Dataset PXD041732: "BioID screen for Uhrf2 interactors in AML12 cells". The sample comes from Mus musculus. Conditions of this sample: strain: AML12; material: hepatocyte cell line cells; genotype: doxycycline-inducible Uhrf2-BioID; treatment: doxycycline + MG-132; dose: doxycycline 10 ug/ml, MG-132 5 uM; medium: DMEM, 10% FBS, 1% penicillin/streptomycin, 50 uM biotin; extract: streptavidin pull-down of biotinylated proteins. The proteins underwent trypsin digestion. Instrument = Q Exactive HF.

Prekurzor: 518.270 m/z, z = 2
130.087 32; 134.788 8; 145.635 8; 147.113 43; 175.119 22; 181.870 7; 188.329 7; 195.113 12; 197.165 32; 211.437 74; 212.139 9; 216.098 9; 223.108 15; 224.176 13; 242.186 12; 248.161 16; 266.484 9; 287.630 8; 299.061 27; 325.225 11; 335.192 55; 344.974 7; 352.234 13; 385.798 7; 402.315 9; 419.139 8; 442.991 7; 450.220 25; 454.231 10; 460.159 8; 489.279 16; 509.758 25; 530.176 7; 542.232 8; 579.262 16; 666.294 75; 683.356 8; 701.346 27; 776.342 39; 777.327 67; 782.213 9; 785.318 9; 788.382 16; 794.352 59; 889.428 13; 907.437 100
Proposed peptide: KLQSEDSTK (prob. 0.99)
Modified residues: none; Calculated monoisotopic mass: 1034.5244 Da; From protein: Tyrosine-protein kinase BAZ1B (Baz1b, Q9Z277); Protein's organism: Mus musculus; Order not shown by the fragments: none
Ion assignments:
907.437	y8
666.294	y6
777.327	y7-NH3
794.352	y7
335.192	y3
147.113	y1
776.342	y7-H2O
130.087	y1-NH3
701.346	b6
509.758	precursor-NH3++
450.220	y4
579.262	y5
248.161	y2
788.382	b7
352.234	b3-H2O
224.176	b2-H2O
889.428	b8
242.186	b2
216.098	internal QS
419.139	internal SEDS